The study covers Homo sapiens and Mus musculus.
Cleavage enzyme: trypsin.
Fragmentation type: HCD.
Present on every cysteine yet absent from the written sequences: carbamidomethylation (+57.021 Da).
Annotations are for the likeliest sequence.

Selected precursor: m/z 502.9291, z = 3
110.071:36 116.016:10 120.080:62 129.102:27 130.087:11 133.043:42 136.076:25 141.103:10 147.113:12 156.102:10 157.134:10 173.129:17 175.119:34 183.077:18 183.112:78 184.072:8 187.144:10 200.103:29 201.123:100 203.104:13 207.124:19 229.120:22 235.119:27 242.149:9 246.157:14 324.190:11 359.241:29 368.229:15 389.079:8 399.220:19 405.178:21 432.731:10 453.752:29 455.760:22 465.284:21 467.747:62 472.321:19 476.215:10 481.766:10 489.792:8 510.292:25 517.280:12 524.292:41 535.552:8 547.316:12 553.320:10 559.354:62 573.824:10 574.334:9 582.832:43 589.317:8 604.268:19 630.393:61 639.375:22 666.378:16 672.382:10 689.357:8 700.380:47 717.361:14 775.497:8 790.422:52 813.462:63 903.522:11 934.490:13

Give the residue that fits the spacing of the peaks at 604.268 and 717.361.
Gap: 113.093 | Match: leucine or isoleucine (L/I) | Residue mass: 113.084

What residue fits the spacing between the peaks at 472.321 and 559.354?
The peaks are 87.033 apart, matching serine (S) with residue mass 87.032.

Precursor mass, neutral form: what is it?
The m/z less the proton mass (1.00728), all multiplied by 3, is 1505.765 Da.

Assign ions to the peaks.
120.08,Imm-F
133.04,Imm-C(cam)
175.12,y1
183.08,b2-NH3
200.10,b2
246.16,y2
359.24,y3
405.18,QFE internal
472.32,y4
476.22,b4
559.35,y5
604.27,b5
630.39,y6
689.36,a6
717.36,b6
790.42,y7
903.52,y8

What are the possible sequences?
{"AQFEQLCASLLAR": "99%"}